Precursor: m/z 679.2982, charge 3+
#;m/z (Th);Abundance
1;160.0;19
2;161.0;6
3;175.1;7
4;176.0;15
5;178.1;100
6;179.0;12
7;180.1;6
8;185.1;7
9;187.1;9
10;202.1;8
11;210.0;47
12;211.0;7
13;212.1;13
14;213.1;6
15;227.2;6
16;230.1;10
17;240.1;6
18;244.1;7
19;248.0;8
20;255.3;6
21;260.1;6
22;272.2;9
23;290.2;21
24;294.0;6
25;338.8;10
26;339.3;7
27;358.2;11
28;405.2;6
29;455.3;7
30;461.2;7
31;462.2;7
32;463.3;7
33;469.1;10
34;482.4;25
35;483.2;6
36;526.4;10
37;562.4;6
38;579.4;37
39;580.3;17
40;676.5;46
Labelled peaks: y1+ (175.1), y2+ (272.2), y4+ (482.4), y5+ (579.4), y5++ (290.2), y6+ (676.5), y6++ (338.8), b2+ (230.1), b3+ (358.2), b4+ (455.3), b5+ (526.4), y5-NH3+ (562.4), b2-H2O+ (212.1), a2+ (202.1), y4+ 13C (483.2)
Candidate: [Carbamidomethyl]-GDQPAASDSDDDEPPPLPR (confidence 0.65); GD[Carbamidomethyl]QPAASDSDDDEPPPLPR (confidence 0.10)
The doubt is over which residue is modified.
Precursor neutral mass: 2034.873 Da

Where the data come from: Peptides were produced with trypsin as the protease. Fragmentation used: HCD. MS2 resolution: low (0.5 m/z tolerance).